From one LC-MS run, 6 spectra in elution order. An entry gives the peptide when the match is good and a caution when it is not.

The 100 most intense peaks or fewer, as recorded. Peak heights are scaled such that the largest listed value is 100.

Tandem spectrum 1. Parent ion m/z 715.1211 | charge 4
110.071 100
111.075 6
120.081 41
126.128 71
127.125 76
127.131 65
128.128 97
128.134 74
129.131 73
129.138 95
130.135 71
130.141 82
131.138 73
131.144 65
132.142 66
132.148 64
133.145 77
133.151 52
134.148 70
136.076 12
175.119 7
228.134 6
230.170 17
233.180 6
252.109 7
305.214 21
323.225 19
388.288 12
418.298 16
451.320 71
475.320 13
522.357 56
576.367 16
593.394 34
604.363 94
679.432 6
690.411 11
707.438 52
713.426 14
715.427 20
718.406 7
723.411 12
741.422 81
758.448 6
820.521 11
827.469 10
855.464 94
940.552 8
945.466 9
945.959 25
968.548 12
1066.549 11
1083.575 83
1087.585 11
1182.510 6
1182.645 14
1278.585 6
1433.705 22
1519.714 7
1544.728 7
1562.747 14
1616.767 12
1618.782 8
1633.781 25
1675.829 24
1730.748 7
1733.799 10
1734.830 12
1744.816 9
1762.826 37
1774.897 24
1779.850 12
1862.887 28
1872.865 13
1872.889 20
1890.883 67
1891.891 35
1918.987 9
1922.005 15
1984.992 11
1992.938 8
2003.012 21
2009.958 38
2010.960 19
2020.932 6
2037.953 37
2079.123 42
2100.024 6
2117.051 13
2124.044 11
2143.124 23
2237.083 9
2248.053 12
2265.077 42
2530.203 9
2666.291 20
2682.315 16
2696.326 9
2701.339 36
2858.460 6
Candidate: [TMTpro]-LGEHNIDVLEGNEQFINAAK[TMTpro] and a calcium ion in place of two protons (+37.947 Da), position not fixed by the fragments
Confidence: 90%
Annotated peaks:
imm. H 110.071
imm. H iso1 111.075
imm. F 120.081
reporter 126.128
reporter 127.125
reporter 127.131
reporter 128.128
reporter 128.134
reporter 129.131
reporter 129.138
reporter 130.135
reporter 130.141
reporter 131.138
reporter 131.144
reporter 132.142
reporter 132.148
reporter 133.145
reporter 133.151
reporter 134.148
int. NI 228.134
int. HN 252.109
tag ion 305.214
b1+ 418.298
y1+ 451.320
b2+ 475.320
y2+ 522.357
a3+ 576.367
y3+ 593.394
b3+ 604.363
y4-NH3+ 690.411
y4+ 707.438
a4+ 713.426
b4-H2O+ 723.411
b4+ 741.422
y5+ 820.521
a5+ 827.469
b5+ 855.464
a6+ 940.552
y14++ 945.466
b6+ 968.548
b7-NH3+ 1066.549
b7+ 1083.575
b8+ 1182.645
y11-H2O+ 1544.728
y11+ 1562.747
b12-NH3+ 1616.767
b12+ 1633.781
y12+ 1675.829
a13+ 1734.830
b13-H2O+ 1744.816
b13+ 1762.826
y13+ 1774.897
a14+ 1862.887
b14-H2O+ 1872.865
y14-NH3+ 1872.889
b14+ 1890.883
b14+ iso1 1891.891
y15-H2O+ 1984.992
y15+ 2003.012
a15+ 2009.958
a15+ iso1 2010.960
b15+ 2037.953
y16-NH3+ 2100.024
y16+ 2117.051
y17-NH3+ 2237.083
b17-NH3+ 2248.053
b17+ 2265.077

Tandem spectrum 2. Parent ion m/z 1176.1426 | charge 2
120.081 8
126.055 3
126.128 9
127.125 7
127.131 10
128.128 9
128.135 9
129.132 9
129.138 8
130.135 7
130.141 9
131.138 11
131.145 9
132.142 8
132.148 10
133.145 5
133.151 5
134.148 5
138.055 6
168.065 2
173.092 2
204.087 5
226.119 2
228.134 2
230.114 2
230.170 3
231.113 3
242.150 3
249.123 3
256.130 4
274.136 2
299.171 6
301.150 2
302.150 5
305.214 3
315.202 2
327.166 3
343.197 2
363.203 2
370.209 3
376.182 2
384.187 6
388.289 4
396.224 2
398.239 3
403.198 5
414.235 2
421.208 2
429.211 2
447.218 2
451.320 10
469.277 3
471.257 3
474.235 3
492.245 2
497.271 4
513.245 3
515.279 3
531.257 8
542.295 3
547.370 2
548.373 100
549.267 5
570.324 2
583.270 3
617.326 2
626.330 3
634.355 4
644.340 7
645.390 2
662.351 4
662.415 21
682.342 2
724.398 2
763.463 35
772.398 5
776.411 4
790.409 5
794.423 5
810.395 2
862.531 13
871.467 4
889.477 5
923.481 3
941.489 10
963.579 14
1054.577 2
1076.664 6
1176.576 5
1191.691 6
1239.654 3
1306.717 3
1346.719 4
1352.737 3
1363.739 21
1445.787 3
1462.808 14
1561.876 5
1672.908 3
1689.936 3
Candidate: FTATAGIQVVGDDLTVTNPK[TMTpro]
Confidence: 99%
Annotated peaks:
imm. F 120.081
reporter 126.128
reporter 127.125
reporter 127.131
reporter 128.128
reporter 128.135
reporter 129.132
reporter 129.138
reporter 130.135
reporter 130.141
reporter 131.138
reporter 131.145
reporter 132.142
reporter 132.148
reporter 133.145
reporter 133.151
reporter 134.148
int. TA 173.092
int. QV 228.134
int. TAG 230.114
b2-H2O+ 231.113
int. IQ 242.150
b2+ 249.123
int. GIQ 299.171
int. ATAG 301.150
b3-H2O+ 302.150
tag ion 305.214
int. TAGI 343.197
int. AGIQ 370.209
int. GIQV 398.239
b4-H2O+ 403.198
b4+ 421.208
y1+ 451.320
b5-H2O+ 474.235
b5+ 492.245
b6-H2O+ 531.257
y2+ 548.373
b6+ 549.267
a7+ 634.355
b7-H2O+ 644.340
y3-NH3+ 645.390
b7+ 662.351
y3+ 662.415
y4+ 763.463
b8-H2O+ 772.398
b8+ 790.409
y5+ 862.531
b9-H2O+ 871.467
b9+ 889.477
y6+ 963.579
y7+ 1076.664
y8+ 1191.691
y9+ 1306.717
y10-NH3+ 1346.719
y10+ 1363.739
y11-NH3+ 1445.787
y11+ 1462.808
y12+ 1561.876
y13-NH3+ 1672.908
y13+ 1689.936

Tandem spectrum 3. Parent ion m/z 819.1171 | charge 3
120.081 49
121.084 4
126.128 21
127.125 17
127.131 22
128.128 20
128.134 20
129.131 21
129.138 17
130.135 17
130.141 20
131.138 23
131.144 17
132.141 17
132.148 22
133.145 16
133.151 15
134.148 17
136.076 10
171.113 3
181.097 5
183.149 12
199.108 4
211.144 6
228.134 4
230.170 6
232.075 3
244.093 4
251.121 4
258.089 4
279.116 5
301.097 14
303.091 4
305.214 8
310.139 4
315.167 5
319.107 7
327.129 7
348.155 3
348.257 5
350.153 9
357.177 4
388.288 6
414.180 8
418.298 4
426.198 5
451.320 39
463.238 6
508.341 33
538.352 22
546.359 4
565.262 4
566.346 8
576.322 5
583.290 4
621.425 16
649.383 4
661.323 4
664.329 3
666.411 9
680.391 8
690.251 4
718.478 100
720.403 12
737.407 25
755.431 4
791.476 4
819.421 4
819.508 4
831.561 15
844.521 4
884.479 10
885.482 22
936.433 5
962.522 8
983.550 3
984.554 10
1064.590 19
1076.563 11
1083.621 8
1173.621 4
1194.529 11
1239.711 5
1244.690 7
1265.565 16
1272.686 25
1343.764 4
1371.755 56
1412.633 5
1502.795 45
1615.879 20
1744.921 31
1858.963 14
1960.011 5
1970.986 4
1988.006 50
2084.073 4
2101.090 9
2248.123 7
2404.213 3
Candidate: FMALIC[Carbamidomethyl]EASGGGAFLVLPLGK[TMTpro]
Confidence: 99%
Annotated peaks:
imm. F 120.081
imm. F iso1 121.084
reporter 126.128
reporter 127.125
reporter 127.131
reporter 128.128
reporter 128.134
reporter 129.131
reporter 129.138
reporter 130.135
reporter 130.141
reporter 131.138
reporter 131.144
reporter 132.141
reporter 132.148
reporter 133.145
reporter 133.151
reporter 134.148
a2+ 251.121
b2+ 279.116
tag ion 305.214
b3+ 350.153
y1+ 451.320
b4+ 463.238
y2+ 508.341
b5+ 576.322
y3+ 621.425
y4+ 718.478
y5+ 831.561
b8+ 936.433
b12+ 1194.529
b13+ 1265.565
b14+ 1412.633

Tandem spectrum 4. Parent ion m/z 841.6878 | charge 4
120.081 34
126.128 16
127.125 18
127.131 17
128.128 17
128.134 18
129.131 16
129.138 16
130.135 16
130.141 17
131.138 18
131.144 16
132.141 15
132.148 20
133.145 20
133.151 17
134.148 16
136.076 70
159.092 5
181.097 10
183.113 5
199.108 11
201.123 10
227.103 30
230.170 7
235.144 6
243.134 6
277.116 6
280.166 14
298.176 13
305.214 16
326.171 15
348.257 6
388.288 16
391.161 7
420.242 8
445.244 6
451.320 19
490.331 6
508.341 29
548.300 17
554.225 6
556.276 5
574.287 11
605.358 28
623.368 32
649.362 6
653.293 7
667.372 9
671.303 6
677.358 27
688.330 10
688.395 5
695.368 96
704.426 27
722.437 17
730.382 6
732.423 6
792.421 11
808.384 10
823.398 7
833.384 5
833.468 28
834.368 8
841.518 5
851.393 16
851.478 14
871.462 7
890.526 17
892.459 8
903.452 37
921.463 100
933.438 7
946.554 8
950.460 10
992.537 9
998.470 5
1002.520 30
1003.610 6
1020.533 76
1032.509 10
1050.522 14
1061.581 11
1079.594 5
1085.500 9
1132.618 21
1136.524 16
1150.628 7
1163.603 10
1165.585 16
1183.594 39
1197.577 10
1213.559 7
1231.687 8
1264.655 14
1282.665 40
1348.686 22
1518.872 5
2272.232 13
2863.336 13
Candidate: unknown

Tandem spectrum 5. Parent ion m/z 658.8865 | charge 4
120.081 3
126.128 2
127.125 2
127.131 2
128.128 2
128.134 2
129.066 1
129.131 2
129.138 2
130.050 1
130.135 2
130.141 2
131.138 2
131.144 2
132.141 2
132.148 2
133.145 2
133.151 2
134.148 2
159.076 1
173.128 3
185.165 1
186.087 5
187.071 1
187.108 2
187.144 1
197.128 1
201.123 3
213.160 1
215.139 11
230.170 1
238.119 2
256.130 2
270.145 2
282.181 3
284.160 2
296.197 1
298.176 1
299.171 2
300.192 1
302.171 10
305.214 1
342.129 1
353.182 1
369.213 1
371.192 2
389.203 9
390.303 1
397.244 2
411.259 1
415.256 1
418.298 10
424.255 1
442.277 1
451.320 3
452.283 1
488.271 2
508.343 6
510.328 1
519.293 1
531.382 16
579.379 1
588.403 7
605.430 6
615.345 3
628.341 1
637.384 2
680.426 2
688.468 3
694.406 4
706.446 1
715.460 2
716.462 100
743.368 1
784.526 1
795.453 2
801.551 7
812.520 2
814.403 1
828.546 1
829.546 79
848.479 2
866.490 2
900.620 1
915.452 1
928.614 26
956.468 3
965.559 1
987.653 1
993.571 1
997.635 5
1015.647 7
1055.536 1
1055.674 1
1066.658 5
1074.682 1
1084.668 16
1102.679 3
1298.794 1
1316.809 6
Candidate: VTLTLPVLNAAQSVIFVATGEGK[TMTpro]
Confidence: 85%
Annotated peaks:
imm. F 120.081
reporter 126.128
reporter 127.125
reporter 127.131
reporter 128.128
reporter 128.134
reporter 129.131
reporter 129.138
reporter 130.135
reporter 130.141
reporter 131.138
reporter 131.144
reporter 132.141
reporter 132.148
reporter 133.145
reporter 133.151
reporter 134.148
a2+ 173.128
b2+ 201.123
b3-H2O+ 296.197
tag ion 305.214
b4-H2O+ 397.244
b4+ 415.256
y1+ 451.320
y2+ 508.343
b5-H2O+ 510.328
y3+ 637.384
y4+ 694.406
b7-H2O+ 706.446
y5+ 795.453
y6-H2O+ 848.479
y6+ 866.490
y7+ 965.559

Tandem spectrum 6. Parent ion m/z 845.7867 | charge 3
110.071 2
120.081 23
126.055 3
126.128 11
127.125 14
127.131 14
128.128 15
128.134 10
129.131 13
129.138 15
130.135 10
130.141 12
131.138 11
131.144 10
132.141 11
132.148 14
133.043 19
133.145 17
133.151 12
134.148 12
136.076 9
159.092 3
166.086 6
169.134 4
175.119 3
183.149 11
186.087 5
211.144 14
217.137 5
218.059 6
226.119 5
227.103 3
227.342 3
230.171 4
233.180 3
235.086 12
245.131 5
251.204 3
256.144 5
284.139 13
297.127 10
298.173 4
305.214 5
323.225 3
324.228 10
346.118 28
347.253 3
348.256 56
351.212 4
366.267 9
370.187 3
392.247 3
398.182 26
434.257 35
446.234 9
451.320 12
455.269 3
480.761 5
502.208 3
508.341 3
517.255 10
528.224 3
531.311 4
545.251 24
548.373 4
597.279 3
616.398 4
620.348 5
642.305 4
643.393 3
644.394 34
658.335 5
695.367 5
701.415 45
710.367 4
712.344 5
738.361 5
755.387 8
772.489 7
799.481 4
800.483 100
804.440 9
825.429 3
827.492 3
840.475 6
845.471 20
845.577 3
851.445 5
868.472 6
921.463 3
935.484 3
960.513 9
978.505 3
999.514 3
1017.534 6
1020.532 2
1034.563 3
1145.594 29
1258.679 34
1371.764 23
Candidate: [TMTpro]-EPIGVC[Carbamidomethyl]GQIIPWNFPLLMF
Confidence: 99%
Annotated peaks:
imm. F 120.081
reporter 126.128
reporter 127.125
reporter 127.131
reporter 128.128
reporter 128.134
reporter 129.131
reporter 129.138
reporter 130.135
reporter 130.141
reporter 131.138
reporter 131.144
reporter 132.141
reporter 132.148
imm. C(cam) 133.043
reporter 133.145
reporter 133.151
reporter 134.148
imm. W 159.092
y1+ 166.086
int. PI-CO 183.149
int. GQ 186.087
int. PI 211.144
int. LM-CO 217.137
int. C[Carbamidomethyl]G 218.059
int. LM 245.131
int. PW-CO 256.144
int. PW 284.139
y2+ 297.127
tag ion 305.214
int. IIP 324.228
int. C[Carbamidomethyl]GQ 346.118
int. PWN 398.182
b1+ 434.257
int. PLLM 455.269
b2+ 531.311
int. PWNF 545.251
a3+ 616.398
y5+ 620.348
int. PWNFP 642.305
b3+ 644.394
b4+ 701.415
int. PWNFPL 755.387
a5+ 772.489
b5+ 800.483
b6+ 960.513
b7+ 1017.534
b8+ 1145.594
b9+ 1258.679
b10+ 1371.764

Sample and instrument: Sample from Rattus norvegicus. The sample: material: hippocampus; time: young adult (8 weeks old at start); tmt mix: ethanol gavage and water gavage rats; fraction: 21. Peptides were generated by digestion with trypsin. The mass spectrometer used for acquisition was Q Exactive HF.